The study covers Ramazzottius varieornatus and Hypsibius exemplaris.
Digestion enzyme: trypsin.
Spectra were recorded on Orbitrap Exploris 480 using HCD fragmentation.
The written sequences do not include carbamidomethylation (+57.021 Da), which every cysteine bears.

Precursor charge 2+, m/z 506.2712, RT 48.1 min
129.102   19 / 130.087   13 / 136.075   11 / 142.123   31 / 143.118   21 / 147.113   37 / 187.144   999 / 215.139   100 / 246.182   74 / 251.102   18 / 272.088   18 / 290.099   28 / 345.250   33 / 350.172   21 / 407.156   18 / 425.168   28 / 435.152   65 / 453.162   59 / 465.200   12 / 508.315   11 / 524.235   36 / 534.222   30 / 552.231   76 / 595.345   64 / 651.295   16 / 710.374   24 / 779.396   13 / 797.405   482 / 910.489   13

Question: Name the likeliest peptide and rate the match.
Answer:
1) TISDSYVVK (high)

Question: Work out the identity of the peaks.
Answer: 147.113 is y1, 246.182 is y2, 345.250 is y3, 508.315 is y4, 595.345 is y5, 710.374 is y6, 797.405 is y7, 910.489 is y8, 215.139 is b2, 129.102 is y1-H2O, 130.087 is y1-NH3, 779.396 is y7-H2O, 187.144 is a2, 251.102 is int. SY, 272.088 is int. SDS-H2O, 290.099 is int. SDS, 350.172 is int. SYV, 453.162 is int. SDSY, 465.200 is int. DSYV, 136.075 is imm Y

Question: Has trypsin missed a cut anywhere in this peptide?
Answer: There are none.

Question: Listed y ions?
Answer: y1, y2, y3, y4, y5, y6, y7 and y8.